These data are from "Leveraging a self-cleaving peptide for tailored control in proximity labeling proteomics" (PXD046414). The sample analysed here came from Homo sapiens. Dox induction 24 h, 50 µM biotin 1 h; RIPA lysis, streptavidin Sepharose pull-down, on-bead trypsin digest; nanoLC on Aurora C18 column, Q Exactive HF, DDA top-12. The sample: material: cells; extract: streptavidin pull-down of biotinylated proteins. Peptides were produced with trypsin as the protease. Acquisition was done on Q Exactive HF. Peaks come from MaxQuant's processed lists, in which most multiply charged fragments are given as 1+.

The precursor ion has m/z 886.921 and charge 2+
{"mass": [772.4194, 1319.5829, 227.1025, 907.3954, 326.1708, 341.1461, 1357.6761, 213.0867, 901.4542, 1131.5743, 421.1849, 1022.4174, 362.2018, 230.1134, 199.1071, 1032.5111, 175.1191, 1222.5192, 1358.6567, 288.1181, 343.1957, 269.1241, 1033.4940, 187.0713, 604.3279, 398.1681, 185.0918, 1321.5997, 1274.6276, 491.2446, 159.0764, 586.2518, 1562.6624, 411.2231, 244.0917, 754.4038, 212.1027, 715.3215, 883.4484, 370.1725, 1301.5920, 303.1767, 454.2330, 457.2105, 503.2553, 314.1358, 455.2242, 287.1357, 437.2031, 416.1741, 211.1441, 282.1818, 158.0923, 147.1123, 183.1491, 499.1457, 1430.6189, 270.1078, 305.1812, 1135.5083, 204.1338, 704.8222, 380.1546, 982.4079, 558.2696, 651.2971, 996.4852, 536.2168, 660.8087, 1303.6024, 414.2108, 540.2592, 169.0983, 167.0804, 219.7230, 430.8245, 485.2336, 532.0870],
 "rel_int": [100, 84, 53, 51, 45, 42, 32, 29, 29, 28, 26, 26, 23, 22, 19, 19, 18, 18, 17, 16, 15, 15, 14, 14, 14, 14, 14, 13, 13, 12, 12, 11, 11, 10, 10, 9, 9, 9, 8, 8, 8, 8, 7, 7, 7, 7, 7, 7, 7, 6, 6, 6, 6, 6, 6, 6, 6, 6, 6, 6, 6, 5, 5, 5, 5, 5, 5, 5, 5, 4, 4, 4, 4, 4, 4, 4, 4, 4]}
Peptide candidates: {"GATGEPEVMEPALEGTGK": "secure"}
PTMs: none
Calculated mass: 1771.8298 Da
Cleavages seen: 13 of 17
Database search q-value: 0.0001
Source protein: Nucleolar protein 6 (NOL6, Q9H6R4)
Precursor neutral mass: 1771.827 Da
Stretches of unproven order: G1-T3, P6-E7, P11-A12
Peak identities: 147.1123 (y1), 204.1338 (y2), 212.1027 (b3-H2O), 230.1134 (b3), 269.1241 (b4-H2O), 270.1078 (int(TGE-H2O)), 282.1818 (int(PAL)), 287.1357 (b4), 288.1181 (int(TGE)), 305.1812 (y3), 326.1708 (int(PEV)), 362.2018 (y4), 398.1681 (b5-H2O), 411.2231 (int(EPAL)), 416.1741 (b5), 457.2105 (int(PEVM)), 491.2446 (y5), 586.2518 (int(PEVME)), 604.3279 (y6), 754.4038 (y8-H2O), 772.4194 (y8), 883.4484 (y9-H2O), 901.4542 (y9), 1032.5111 (y10), 1131.5743 (y11), 1357.6761 (y13)